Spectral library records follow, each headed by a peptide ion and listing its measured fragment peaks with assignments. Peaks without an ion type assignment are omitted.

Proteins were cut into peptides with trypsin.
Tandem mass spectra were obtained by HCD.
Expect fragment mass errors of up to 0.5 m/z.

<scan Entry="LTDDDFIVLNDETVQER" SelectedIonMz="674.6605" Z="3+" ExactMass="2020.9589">
<moz>175.12 187.15 215.14 304.21 427.20 432.26 531.31 560.25 632.40 633.41 689.30 690.32 707.37 708.30 743.44 761.52 762.40 802.40 820.43 876.54 877.53 990.56 991.52 1086.58 1103.64 1104.65 1202.70</moz>
<y>40 31 16 18 14 47 41 22 58 29 24 14 53 15 24 63 26 16 21 43 19 100 51 16 32 25 18</y>
<ann>"y1" "a2" "b2" "y2" "b4-H2O" "y3" "y4" "b5" "y5" "y5 isotope" "b6-H2O" "b6-H2O isotope" "b6" "b6 isotope" "y6-H2O" "y6" "y6 isotope" "b7-H2O" "b7" "y7" "y7 isotope" "y8" "y8 isotope" "y9-NH3" "y9" "y9 isotope" "y10"</ann>
</scan>
Probability: 99%

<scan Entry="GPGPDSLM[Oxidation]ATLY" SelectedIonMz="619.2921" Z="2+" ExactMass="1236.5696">
<moz>127.07 136.12 155.07 165.06 182.09 212.08 295.19 424.14 449.23 493.22 624.40 625.35 753.36 771.38 925.44 926.52 943.53</moz>
<y>26 100 31 55 82 19 19 16 12 11 57 13 9 17 37 16 8</y>
<ann>"a2" "imm. Y" "b2" "y1-NH3" "y1" "b3" "y2" "b5" "y4-H2O" "b6-H2O" "b7" "b7 isotope" "b8-H2O" "b8" "b10-H2O" "b10-H2O isotope" "b10"</ann>
</scan>
Probability: 99%